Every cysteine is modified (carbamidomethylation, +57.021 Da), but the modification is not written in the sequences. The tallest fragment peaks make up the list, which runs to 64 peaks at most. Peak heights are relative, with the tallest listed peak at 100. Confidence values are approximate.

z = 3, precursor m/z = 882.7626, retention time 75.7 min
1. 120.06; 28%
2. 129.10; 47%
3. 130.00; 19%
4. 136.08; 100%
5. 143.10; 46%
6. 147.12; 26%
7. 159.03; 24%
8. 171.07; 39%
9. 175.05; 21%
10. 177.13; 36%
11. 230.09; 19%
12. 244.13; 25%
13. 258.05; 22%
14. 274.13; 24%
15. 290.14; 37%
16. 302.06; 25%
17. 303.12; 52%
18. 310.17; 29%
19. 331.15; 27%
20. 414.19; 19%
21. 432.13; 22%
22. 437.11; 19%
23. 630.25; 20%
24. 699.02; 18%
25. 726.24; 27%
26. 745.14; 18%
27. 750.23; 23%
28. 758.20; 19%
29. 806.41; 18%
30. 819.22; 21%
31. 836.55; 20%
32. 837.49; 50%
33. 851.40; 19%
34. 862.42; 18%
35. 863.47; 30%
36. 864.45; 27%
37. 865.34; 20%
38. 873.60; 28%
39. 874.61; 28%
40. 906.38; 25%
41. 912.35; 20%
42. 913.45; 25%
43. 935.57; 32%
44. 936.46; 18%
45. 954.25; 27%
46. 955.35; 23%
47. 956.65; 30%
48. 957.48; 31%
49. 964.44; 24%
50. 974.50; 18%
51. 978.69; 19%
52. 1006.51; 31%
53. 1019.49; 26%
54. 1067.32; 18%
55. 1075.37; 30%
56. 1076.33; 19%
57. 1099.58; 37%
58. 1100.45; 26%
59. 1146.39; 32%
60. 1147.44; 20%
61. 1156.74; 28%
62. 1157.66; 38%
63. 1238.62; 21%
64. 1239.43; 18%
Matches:
- VAYDGEVSTLSIKDTILDDEGDYK (prob. 0.99)
Share of listed intensity explained: 28%
Bond coverage: 10 of 23
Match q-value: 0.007
Source protein: non-specific serine/threonine protein kinase (A0A913YCT5)
Taxon: Exaiptasia diaphana
Neutral mass: 2645.266 Da
Marked peaks: 129.10 [y1-H2O] | 136.08 [imm(Y)] | 143.10 [a2] | 147.12 [y1] | 171.07 [b2] | 310.17 [y2] | 726.24 [y6] | 806.41 [y14 2+] | 913.45 [y16 2+] | 954.25 [y8] | 1006.51 [y18 2+] | 1067.32 [y9] | 1099.58 [y20 2+] | 1238.62 [y22 2+]

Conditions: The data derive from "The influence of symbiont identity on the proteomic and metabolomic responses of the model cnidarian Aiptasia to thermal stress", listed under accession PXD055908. The sample was taken from Exaiptasia diaphana. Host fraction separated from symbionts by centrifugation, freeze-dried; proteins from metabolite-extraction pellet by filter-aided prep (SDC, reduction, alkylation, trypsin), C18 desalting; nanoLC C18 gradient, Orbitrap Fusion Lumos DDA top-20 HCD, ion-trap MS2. Sample details: material: host tissue fraction (symbionts removed). Enzyme: trypsin. Acquisition: HCD on Orbitrap Fusion Lumos. The fragment scans are low resolution (about ±0.5 m/z).